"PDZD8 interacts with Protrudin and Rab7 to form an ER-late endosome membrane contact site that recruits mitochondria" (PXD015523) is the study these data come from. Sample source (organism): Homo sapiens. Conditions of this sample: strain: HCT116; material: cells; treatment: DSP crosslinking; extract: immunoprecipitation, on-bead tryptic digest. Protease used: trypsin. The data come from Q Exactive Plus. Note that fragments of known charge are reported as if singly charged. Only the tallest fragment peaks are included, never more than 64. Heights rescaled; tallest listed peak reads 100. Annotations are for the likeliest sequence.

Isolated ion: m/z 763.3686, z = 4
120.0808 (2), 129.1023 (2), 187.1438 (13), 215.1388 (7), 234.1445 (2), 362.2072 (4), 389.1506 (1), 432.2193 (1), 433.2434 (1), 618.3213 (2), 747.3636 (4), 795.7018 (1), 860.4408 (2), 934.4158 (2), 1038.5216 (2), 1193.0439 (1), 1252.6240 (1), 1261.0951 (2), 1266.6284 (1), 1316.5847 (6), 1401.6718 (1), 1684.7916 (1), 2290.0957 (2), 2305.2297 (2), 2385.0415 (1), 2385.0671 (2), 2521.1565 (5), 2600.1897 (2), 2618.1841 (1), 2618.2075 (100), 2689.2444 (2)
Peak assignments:
ion	m/z
y2 +SK	234.1445
y8	934.4158
y22	2521.1565
y23 +P	2618.2075
y24 +A	2689.2444
b2 +TI	215.1388
b3 +F	362.2072
b4 +A	433.2434
y1-H2O	129.1023
y23-H2O	2600.1897
a2	187.1438
immonium F	120.0808
Ranking:
* TIFAPPNTSDMEAVWKEAKPDELMDSK [60%]
Observed mass: 3049.445 Da